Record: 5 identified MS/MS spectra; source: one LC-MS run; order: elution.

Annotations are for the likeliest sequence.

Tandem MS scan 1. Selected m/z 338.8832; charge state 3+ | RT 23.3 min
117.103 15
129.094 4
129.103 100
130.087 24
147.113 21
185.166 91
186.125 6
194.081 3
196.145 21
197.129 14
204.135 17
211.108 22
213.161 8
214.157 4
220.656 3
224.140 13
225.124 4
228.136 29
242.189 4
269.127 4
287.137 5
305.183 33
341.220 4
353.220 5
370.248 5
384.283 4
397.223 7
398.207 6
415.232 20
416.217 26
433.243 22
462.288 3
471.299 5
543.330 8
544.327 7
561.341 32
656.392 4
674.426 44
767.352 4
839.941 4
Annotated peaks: y1 +K at 147.113, y2 +G at 204.135, y3 +T at 305.183, y4 +Q at 433.243, y5 +K at 561.341, y6 +L at 674.426, b2 +LV at 213.161, b3 +Q at 341.220, y1-H2O at 129.103, y1-NH3 at 130.087, y2-H2O at 186.125, y4-H2O at 415.232, y4-NH3 at 416.217, y5-H2O at 543.330, a2 at 185.166, int. VQ at 228.136, int. LK at 242.189, int. QTG-H2O at 269.127, int. QTG at 287.137, int. QLK at 370.248
Peptide matches:
#1 LVQLKQTGK - very strong
Error: +4.4 ppm
Neutral mass: 1013.628 Da

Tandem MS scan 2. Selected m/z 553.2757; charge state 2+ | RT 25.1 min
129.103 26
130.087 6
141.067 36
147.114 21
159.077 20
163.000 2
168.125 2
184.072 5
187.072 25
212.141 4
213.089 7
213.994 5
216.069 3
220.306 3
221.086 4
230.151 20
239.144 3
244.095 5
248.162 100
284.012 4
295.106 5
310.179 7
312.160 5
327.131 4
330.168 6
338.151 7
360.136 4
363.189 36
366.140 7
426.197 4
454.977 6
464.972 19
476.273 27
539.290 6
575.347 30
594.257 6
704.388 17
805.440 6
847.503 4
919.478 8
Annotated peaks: y1 +K at 147.114, y2 +T at 248.162, y3 +D at 363.189, y4 +I at 476.273, y5 +V at 575.347, y6 +Q(deam) at 704.388, y7 +T at 805.440, y9 +GG at 919.478, b2 +AD at 187.072, b3 +G at 244.095, y1-H2O at 129.103, y1-NH3 at 130.087, y2-H2O at 230.151, a2 at 159.077, int. TQ(deam)V-H2O at 312.160, int. TQ(deam)V at 330.168
Peptide matches:
#1 ADGGTQ(deam)VIDTK - very strong
Error: +6.3 ppm
Neutral mass: 1104.537 Da

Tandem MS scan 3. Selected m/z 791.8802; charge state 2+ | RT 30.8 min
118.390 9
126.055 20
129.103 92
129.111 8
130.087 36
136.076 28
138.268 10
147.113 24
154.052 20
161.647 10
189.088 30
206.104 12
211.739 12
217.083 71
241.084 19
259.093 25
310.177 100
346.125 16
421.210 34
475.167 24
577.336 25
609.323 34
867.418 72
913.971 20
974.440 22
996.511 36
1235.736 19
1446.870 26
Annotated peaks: y1 +K at 147.113, y2 +Y at 310.177, y5 +GIE at 609.323, y7 +EE at 867.418, b2 +SE at 217.083, b3 +E at 346.125, b4 +Q(deam) at 475.167, b8 at 974.440, y1-H2O at 129.103, y1-NH3 at 130.087, y3-H2O at 421.210, a2 at 189.088, int. EE-H2O at 241.084, int. EE at 259.093, Imm-Y at 136.076
Peptide matches:
#1 SEEQ(deam)LKEEGIEYK - very strong
Error: +3.1 ppm
Neutral mass: 1581.746 Da

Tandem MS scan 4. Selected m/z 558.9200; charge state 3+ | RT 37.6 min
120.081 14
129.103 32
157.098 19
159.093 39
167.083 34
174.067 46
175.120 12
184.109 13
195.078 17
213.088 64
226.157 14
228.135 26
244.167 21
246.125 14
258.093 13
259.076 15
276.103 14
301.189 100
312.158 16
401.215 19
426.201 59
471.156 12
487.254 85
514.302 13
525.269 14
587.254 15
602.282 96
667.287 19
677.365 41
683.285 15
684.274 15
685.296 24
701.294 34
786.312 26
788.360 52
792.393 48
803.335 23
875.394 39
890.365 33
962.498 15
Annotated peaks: y2 +PK at 244.167, y3 +G at 301.189, y5 +GE at 487.254, y6 +D at 602.282, y7 +W at 788.360, y8 +S at 875.394, b2 +QM(ox) at 276.103, b5 +PDV at 587.254, b6 +N at 701.294, y1-H2O at 129.103, y2-H2O at 226.157, b2-H2O at 258.093, b2-NH3 at 259.076, b4-NH3 at 471.156, b6-H2O at 683.285, b6-NH3 at 684.274, int. PD at 213.088, int. PDV at 312.158, int. PDVN at 426.201, int. PDVNV at 525.269, Imm-W at 159.093
Peptide matches:
#1 QM(ox)PDVNVSWDGEGPK - very strong
Error: +1.6 ppm
Neutral mass: 1673.738 Da

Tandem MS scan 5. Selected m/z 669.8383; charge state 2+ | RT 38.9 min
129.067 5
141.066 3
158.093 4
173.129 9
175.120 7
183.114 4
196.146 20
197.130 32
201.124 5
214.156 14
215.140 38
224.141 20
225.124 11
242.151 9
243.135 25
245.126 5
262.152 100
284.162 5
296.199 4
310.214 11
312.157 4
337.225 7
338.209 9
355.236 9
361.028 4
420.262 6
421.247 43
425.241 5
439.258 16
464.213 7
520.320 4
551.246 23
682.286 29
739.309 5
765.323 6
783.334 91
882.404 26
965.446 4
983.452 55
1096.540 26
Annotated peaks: y1 +R at 175.120, y2 +S at 262.152, y4 +SD at 464.213, y5 +S at 551.246, y6 +M at 682.286, y7 +T at 783.334, y8 +V at 882.404, y9 +T at 983.452, y10 +I at 1096.540, b2 +QL at 242.151, b3 +I at 355.236, y1-NH3 at 158.093, y2-NH3 at 245.126, y7-H2O at 765.323, y9-H2O at 965.446, b2-H2O at 224.141, b2-NH3 at 225.124, b3-H2O at 337.225, b3-NH3 at 338.209, b4-NH3 at 439.258, a2 at 214.156, int. TV-CO at 173.129, int. TV-H2O at 183.114, int. IT-H2O at 197.130, int. TV at 201.124, int. IT at 215.140
Peptide matches:
#1 QLITVTMSSDSR isolated at M+1 - strong
Neutral mass: 1337.662 Da (M+1 peak)

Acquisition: The specimen is from Homo sapiens. Protease used: trypsin. For these spectra the fragmentation method was HCD.